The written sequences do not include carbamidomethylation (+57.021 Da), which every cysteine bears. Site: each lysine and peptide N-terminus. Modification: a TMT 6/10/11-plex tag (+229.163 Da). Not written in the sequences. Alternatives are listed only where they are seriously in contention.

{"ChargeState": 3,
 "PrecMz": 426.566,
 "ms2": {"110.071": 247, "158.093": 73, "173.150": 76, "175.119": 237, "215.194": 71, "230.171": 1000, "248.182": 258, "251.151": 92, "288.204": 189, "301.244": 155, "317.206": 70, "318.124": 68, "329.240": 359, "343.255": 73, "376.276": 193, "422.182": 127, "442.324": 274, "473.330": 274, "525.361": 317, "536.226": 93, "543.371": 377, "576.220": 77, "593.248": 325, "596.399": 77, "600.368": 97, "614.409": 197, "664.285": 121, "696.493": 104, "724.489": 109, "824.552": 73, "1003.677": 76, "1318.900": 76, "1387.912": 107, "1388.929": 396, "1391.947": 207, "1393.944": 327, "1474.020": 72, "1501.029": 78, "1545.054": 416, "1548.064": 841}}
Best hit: VLTAAGNSCR, 0.99
Molecular formula: C49[13C]4H93N16[15N]O17S
Calculated mass: 1276.6761 Da
Intensity explained: 46%
Cleavages seen: 8 of 9
Protein match: THO complex subunit 6 (THOC6, Q86W42)
Location: 316-325
Species: Homo sapiens
Observed mass: 1276.676 Da
Stretches of unproven order: S8-C9
Peak annotations:
158.093  y1-NH3
175.119  y1
230.171  whole tag
301.244  a1
318.124  y2-NH3
329.240  b1
422.182  y3
442.324  b2
525.361  b3-H2O
536.226  y4
543.371  b3
576.220  y5-NH3
593.248  y5
596.399  b4-H2O
614.409  b4
664.285  y6

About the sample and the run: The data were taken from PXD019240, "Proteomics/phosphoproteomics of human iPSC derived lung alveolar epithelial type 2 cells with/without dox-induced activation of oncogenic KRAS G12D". The sample material stems from Homo sapiens. Proteins were digested with trypsin. The data come from Q Exactive HF-X. Charge deconvolution was applied to those fragments whose charge was readable.